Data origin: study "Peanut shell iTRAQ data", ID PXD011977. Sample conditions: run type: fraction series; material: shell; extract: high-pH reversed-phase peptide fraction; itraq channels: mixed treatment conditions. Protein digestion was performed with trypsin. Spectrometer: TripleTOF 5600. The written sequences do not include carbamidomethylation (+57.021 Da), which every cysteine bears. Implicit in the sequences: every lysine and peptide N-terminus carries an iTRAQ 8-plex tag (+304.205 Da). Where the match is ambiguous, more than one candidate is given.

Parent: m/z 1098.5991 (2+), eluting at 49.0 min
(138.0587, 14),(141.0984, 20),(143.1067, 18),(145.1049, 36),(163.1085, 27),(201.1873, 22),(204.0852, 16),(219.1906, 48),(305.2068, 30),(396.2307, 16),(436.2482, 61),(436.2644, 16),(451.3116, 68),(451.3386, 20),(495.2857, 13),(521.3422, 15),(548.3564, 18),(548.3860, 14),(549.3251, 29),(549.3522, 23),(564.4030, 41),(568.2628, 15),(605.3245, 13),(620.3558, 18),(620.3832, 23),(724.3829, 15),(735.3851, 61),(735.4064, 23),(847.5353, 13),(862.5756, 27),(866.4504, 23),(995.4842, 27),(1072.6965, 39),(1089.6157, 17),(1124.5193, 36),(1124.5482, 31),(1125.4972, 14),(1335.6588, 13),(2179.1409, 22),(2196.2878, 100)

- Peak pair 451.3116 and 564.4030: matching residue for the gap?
  Difference 113.0914, in line with leucine or isoleucine (L/I) (residue mass 113.0841).

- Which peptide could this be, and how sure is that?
  MLADMEEPIGQILK
Confidence: confident, 99%

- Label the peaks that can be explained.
  y1 451.3116, y2 564.4030, y5 862.5756, y7 1072.6965, b1 436.2482, b3 620.3832, b4 735.4064, b5 866.4504, b6 995.4842, b7 1124.5193, a2 521.3422, precursor-H2O^2+ 1089.6157

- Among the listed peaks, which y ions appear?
  y1, y2, y5 and y7.